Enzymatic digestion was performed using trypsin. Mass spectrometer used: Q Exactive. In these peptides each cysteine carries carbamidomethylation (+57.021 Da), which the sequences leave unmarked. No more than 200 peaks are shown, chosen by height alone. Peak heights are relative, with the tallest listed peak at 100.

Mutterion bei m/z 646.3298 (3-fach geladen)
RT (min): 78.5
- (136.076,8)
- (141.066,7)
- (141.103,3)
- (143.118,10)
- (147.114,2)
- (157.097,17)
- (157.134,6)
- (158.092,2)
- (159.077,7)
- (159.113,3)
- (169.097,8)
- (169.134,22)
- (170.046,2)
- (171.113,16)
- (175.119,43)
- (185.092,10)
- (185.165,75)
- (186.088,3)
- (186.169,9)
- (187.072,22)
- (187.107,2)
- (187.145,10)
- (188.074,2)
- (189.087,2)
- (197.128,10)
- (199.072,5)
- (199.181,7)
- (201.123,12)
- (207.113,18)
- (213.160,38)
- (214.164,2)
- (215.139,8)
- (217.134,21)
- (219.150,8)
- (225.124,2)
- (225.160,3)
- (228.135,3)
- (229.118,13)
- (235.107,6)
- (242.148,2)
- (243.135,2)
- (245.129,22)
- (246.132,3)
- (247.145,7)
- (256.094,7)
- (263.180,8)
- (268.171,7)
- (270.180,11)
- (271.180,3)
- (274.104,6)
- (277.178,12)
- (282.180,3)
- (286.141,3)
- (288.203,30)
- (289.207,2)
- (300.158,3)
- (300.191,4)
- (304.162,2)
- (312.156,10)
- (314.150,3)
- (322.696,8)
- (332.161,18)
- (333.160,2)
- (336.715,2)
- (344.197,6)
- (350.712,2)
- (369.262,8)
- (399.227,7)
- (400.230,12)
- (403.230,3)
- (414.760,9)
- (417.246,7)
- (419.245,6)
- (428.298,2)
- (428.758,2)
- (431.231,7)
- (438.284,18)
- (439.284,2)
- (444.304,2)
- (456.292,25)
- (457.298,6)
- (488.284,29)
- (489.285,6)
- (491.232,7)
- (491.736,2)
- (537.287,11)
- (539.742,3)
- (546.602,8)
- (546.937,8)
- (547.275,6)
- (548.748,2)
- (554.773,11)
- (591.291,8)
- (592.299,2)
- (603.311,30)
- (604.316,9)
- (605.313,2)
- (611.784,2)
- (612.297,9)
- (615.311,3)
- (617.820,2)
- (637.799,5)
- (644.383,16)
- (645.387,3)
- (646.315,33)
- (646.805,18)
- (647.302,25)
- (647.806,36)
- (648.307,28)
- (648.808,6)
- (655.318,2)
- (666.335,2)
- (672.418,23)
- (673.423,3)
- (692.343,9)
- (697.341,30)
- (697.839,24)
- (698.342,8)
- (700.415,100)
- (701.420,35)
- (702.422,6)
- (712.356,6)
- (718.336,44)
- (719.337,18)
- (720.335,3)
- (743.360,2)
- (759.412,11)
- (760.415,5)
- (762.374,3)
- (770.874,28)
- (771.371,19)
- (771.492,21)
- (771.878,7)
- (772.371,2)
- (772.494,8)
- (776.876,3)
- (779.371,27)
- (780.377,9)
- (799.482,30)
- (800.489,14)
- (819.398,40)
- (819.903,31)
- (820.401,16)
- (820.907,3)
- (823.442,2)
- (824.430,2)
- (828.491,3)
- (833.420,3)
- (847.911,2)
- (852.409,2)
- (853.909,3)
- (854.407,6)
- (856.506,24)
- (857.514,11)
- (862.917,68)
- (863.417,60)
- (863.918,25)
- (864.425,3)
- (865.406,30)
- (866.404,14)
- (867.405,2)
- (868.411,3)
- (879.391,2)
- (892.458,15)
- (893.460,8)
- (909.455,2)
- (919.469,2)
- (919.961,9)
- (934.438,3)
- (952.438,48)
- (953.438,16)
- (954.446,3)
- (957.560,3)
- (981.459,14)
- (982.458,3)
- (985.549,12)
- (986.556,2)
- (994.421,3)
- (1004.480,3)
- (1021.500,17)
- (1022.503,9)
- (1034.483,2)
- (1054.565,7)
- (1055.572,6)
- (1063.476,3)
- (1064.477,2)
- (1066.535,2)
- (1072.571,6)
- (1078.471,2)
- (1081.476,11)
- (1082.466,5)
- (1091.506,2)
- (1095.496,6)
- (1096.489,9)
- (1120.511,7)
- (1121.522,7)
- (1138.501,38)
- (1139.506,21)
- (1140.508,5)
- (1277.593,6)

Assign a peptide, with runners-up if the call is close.
RVISPFVGESFDDAELR (confidence 99%)

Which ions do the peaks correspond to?
158.092 -> y1-NH3, 175.119 -> y1, 256.094 -> int. GES-H2O, 268.171 -> b5-H2O²⁺, 271.180 -> y2-NH3, 274.104 -> int. GES, 277.178 -> b5²⁺, 282.180 -> int. VIS-H2O, 286.141 -> int. VGE, 288.203 -> y2, 289.207 -> y2 iso1, 300.191 -> int. VIS, 314.150 -> int. SPF-H2O, 332.161 -> int. SPF, 344.197 -> int. PFV, 350.712 -> b6²⁺, 369.262 -> b3, 417.246 -> y3, 428.298 -> a4, 428.758 -> b8²⁺, 431.231 -> int. SPFV, 438.284 -> b4-H2O, 439.284 -> b4-H2O iso1, 456.292 -> b4, 457.298 -> b4 iso1, 488.284 -> y4, 489.285 -> y4 iso1, 603.311 -> y5, 604.316 -> y5 iso1, 672.418 -> a6, 673.423 -> a6 iso1, 700.415 -> b6, 701.420 -> b6 iso1, 702.422 -> b6 iso2, 718.336 -> y6, 719.337 -> y6 iso1, 720.335 -> y6 iso2, 771.492 -> a7, 772.494 -> a7 iso1, 799.482 -> b7, 800.489 -> b7 iso1, 856.506 -> b8, 857.514 -> b8 iso1, 865.406 -> y7, 866.404 -> y7 iso1, 867.405 -> y7 iso2, 868.411 -> y7 iso3, 952.438 -> y8, 953.438 -> y8 iso1, 954.446 -> y8 iso2, 985.549 -> b9, 986.556 -> b9 iso1, 1054.565 -> b10-H2O, 1055.572 -> b10-H2O iso1, 1063.476 -> y9-H2O, 1064.477 -> y9-H2O iso1, 1072.571 -> b10, 1081.476 -> y9, 1138.501 -> y10, 1139.506 -> y10 iso1, 1140.508 -> y10 iso2

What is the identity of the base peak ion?
The annotation at m/z 700.415 is b6, which stands for the first 6 residues (RVISPF), charge 1+.